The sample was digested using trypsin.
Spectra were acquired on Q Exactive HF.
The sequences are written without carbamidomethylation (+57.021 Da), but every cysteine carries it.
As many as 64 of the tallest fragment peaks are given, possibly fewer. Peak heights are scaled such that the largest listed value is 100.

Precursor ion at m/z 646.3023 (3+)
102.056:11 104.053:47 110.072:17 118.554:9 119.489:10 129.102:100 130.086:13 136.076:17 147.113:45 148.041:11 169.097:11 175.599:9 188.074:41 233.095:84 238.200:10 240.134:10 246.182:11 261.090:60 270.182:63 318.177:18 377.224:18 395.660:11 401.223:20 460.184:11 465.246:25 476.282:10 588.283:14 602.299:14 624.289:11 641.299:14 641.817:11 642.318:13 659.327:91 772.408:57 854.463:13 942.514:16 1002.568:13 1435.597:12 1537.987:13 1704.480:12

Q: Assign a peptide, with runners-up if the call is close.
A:
1) MESTEKCEAVIGHFNGK [99%]

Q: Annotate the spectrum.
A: y(1)-H2O (129.102); y(6) (659.327); a(2) (233.095); internal VIG (270.182); b(2) (261.090); y(7) (772.408); imm M (104.053); y(1) (147.113); y(4) (465.246); y(3) (318.177); imm H (110.072); y(9) (942.514); y(5) (602.299); y(1)-NH3 (130.086); imm E (102.056); internal CEAV (460.184)

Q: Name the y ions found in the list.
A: y1, y3, y4, y5, y6, y7 and y9.

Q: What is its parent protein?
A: RNA-binding motif, single-stranded-interacting protein 1 (RBMS1, P29558), residues 188 to 204.